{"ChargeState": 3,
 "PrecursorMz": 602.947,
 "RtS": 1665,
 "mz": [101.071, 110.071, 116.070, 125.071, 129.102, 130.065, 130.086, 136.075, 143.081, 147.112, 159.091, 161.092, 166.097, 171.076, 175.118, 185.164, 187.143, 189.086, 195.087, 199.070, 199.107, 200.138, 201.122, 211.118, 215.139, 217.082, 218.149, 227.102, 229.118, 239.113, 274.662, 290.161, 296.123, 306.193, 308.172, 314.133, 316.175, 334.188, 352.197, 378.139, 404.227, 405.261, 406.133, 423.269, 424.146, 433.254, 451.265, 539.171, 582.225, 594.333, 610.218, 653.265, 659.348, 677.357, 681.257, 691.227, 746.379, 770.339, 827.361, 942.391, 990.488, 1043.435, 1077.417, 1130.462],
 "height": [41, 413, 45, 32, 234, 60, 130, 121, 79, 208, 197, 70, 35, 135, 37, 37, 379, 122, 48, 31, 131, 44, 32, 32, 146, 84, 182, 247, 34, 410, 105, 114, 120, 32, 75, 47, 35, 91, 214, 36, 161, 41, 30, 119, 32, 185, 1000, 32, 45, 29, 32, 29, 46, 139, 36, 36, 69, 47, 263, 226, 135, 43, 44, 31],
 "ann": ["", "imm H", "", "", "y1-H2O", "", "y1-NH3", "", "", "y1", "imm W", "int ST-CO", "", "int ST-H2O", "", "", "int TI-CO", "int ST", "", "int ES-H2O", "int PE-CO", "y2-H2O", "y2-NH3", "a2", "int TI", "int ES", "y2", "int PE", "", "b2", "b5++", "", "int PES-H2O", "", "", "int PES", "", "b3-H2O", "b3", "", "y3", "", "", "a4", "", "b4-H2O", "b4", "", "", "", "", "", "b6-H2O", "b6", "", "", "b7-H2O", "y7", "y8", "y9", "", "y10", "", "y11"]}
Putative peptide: HTIVPESTDGN(-17.03)GPDWAK (fair, 70%)
Observed mass: 1805.819 Da

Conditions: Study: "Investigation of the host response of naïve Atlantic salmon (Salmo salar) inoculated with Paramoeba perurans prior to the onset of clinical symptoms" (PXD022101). The sample was obtained from Salmo salar. Experimental condition: material: blood serum. enzyme=trypsin. The fragmentation method was HCD, and the measurements were made on Q Exactive.